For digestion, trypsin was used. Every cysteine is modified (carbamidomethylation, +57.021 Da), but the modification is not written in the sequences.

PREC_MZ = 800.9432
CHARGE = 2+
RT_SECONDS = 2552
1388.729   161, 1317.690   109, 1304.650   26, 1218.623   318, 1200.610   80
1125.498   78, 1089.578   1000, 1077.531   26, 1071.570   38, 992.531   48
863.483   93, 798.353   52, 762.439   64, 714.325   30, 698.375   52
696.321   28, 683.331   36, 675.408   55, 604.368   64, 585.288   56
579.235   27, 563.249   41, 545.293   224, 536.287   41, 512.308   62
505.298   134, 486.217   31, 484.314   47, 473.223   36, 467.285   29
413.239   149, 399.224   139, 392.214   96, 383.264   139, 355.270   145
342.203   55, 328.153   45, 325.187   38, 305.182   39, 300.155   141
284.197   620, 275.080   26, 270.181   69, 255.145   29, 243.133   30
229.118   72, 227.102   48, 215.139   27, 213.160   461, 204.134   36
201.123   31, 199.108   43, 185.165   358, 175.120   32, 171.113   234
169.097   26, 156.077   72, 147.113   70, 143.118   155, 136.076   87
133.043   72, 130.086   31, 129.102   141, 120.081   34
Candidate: IVAVEPETSAVLSTGK (99%)
Mods: none
Formula: C70H121N17O25
Mass error: -0.1 ppm
Bonds covered: 14 of 15
Precursor neutral mass: 1599.872 Da
Stretches of unproven order: I1-V2
Marked peaks:
| m/z | ion |
|---|---|
| 147.113 | y1 |
| 204.134 | y2 |
| 305.182 | y3 |
| 392.214 | y4 |
| 505.298 | y5 |
| 604.368 | y6 |
| 675.408 | y7 |
| 762.439 | y8 |
| 863.483 | y9 |
| 992.531 | y10 |
| 1089.578 | y11 |
| 545.293 | y11^2 |
| 1218.623 | y12 |
| 1317.690 | y13 |
| 1388.729 | y14 |
| 213.160 | b2 |
| 284.197 | b3 |
| 383.264 | b4 |
| 512.308 | b5 |
| 129.102 | y1-H2O |
| 130.086 | y1-NH3 |
| 1071.570 | y11-H2O |
| 536.287 | y11-H2O^2 |
| 1200.610 | y12-H2O |
| 185.165 | a2 |
| 355.270 | a4 |
| 484.314 | a5 |
| 143.118 | int. VA-CO |
| 171.113 | int. VA |
| 199.108 | int. EP-CO |
| 201.123 | int. LS |
| 227.102 | int. EP |
| 229.118 | int. VE |
| 270.181 | int. VAV |
| 300.155 | int. AVE |
| 328.153 | int. PET |
| 399.224 | int. VAVE |
| 486.217 | int. PETSA |
| 585.288 | int. PETSAV |